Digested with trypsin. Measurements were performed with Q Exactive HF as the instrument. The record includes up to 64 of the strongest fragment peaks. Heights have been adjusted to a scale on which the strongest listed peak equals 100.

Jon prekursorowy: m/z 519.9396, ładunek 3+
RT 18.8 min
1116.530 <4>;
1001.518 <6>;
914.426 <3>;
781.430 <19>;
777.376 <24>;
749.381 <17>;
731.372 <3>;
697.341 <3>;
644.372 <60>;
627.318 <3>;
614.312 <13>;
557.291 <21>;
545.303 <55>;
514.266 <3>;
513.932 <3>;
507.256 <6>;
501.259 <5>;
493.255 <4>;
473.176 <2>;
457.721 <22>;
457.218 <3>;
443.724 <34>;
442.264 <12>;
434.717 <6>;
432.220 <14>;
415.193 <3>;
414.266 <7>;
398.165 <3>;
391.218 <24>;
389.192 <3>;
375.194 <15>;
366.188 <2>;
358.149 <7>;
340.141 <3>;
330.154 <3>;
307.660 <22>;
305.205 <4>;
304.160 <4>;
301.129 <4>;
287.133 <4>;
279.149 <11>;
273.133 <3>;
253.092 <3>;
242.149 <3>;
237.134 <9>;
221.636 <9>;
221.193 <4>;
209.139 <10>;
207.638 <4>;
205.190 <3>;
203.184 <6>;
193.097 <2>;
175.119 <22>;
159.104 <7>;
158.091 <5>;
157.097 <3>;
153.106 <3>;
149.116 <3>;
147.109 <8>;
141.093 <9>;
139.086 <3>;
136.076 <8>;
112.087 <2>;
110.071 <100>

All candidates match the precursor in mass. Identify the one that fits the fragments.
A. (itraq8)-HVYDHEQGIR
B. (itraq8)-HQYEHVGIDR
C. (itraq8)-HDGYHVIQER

It's C: (itraq8)-HDGYHVIQER.

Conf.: 99%
Peak labels:
110.071 → imm(H)
644.372 → y5
545.303 → y4
391.218 → y6²⁺
777.376 → b4
457.721 → b5²⁺
307.660 → b3²⁺
175.119 → y1
557.291 → b2
781.430 → y6
749.381 → a4
432.220 → y3
614.312 → b3
442.264 → b1
279.149 → b2²⁺
209.139 → internal-HV-CO
221.636 → b1²⁺
237.134 → internal-HV
136.076 → imm(Y)
358.149 → internal-GYH
414.266 → a1
507.256 → b6²⁺
1001.518 → y8
158.091 → y1-NH3
501.259 → y8²⁺
1116.530 → y9
304.160 → y2
287.133 → y2-NH3
301.129 → internal-YH
415.193 → y3-NH3
457.218 → internal-GYHV
242.149 → internal-IQ
514.266 → precursor-NH3³⁺
914.426 → b5
389.192 → b4²⁺
273.133 → internal-YH-CO
513.932 → precursor-H2O³⁺
112.087 → imm(R-NH3)
473.176 → internal-DGYH